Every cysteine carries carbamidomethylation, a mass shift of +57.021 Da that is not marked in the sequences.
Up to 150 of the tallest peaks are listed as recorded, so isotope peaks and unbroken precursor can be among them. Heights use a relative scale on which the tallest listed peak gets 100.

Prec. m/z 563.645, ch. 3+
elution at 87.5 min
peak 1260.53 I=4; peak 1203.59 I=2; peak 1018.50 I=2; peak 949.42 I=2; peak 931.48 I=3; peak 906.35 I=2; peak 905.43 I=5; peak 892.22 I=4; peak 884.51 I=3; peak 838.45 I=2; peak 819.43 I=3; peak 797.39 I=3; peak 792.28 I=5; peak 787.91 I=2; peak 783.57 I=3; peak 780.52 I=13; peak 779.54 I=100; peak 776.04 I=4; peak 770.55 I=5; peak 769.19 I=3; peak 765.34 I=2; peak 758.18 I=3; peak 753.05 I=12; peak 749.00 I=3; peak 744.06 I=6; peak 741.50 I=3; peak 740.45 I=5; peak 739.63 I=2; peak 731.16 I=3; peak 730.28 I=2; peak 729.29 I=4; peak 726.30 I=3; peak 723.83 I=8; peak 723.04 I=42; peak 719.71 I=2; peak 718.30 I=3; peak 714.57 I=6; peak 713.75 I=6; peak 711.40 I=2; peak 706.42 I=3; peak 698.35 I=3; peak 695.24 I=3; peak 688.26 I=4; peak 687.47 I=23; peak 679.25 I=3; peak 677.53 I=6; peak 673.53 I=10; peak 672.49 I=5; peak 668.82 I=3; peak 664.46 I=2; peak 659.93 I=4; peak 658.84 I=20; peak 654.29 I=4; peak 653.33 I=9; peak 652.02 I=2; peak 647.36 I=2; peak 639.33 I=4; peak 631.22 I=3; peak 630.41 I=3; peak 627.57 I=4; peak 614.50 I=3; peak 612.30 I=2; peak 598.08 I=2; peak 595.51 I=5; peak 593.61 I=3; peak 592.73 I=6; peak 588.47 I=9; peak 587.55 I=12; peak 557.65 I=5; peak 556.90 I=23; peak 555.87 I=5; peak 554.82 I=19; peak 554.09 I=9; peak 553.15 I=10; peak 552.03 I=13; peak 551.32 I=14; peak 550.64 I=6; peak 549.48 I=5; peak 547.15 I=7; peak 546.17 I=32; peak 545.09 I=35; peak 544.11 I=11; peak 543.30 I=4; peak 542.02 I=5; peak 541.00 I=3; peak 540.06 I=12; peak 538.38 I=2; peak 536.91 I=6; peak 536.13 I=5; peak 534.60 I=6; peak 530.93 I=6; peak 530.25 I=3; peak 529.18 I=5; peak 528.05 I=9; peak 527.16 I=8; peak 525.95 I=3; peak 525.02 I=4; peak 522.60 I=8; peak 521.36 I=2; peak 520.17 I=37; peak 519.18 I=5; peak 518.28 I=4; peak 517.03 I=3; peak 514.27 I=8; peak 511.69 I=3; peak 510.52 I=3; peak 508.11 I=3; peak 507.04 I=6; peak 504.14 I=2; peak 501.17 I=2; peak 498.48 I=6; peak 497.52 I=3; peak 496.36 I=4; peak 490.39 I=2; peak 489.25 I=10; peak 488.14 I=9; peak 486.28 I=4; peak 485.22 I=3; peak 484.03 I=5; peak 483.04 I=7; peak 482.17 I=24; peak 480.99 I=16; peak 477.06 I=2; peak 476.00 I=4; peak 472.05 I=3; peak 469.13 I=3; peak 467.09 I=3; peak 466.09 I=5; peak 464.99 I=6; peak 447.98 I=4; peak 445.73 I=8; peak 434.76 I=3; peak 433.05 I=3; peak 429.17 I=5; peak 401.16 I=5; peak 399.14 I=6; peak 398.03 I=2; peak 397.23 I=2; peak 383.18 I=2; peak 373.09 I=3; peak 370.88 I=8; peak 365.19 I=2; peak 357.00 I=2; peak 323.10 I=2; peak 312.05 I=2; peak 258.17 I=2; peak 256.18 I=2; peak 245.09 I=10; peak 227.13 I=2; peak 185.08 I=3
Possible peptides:
1. AIAGAGVLSGYDQLQIL (prob. 0.90)
Chemical formula: C76H125N19O24
Matched intensity: 24%
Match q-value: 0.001
Observed mass: 1687.913 Da
Peak identities:
185.08: b2
245.09: y2
256.18: b3
373.09: y3
480.99: b11++
486.28: y4
540.06: b7
541.00: b7 iso1
653.33: b8
654.29: b8 iso1
658.84: b14++
723.04: b15++
729.29: y6
730.28: y6 iso1
740.45: b9
779.54: b16++
797.39: b10
949.42: y8
1203.59: b13

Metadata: Peptides were produced with trypsin as the protease. Fragment ions were generated by CID. Fragments were measured at unit resolution, so match them within 0.5 m/z.